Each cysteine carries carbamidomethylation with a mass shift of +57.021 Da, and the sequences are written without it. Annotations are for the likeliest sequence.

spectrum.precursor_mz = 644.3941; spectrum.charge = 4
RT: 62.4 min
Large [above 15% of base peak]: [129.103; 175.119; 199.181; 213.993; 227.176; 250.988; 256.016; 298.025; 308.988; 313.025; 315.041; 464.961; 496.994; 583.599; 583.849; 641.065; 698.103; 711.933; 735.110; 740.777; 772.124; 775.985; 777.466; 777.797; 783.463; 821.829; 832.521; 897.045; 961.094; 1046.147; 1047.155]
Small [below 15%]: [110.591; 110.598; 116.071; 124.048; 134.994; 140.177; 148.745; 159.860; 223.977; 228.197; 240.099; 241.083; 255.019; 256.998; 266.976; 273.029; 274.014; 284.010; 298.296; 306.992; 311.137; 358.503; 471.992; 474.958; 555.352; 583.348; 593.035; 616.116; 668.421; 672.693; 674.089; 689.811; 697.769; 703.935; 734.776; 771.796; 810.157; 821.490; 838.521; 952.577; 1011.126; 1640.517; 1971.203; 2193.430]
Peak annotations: 175.119 (y1 +R), 668.421 (y10++), 711.933 (y11++ +S), 474.958 (y11+++), 775.985 (y12++ +K), 832.521 (y13++ +I), 555.352 (y13+++), 897.045 (y14++ +E), 961.094 (y15++ +K), 641.065 (y15+++), 674.089 (y16+++ +V), 1046.147 (y17++ +A), 697.769 (y17+++), 740.777 (y18+++ +E), 783.463 (y19+++ +Q), 227.176 (b2 +LL), 952.577 (y15-NH3++), 199.181 (a2)
Best hit: LLQEAVKEIKSYLKRIFQLVR (almost certain, 99%)
Molecular formula: C120H204N32O30
Calculated mass: 2573.5421 Da
Explained intensity: 35%
Protein's organism: Homo sapiens
Neutral mass: 2573.547 Da
Order taken from the database: Y12-V20

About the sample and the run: Organism of origin: Homo sapiens. Protein cleavage by trypsin. Fragmentation was done with HCD.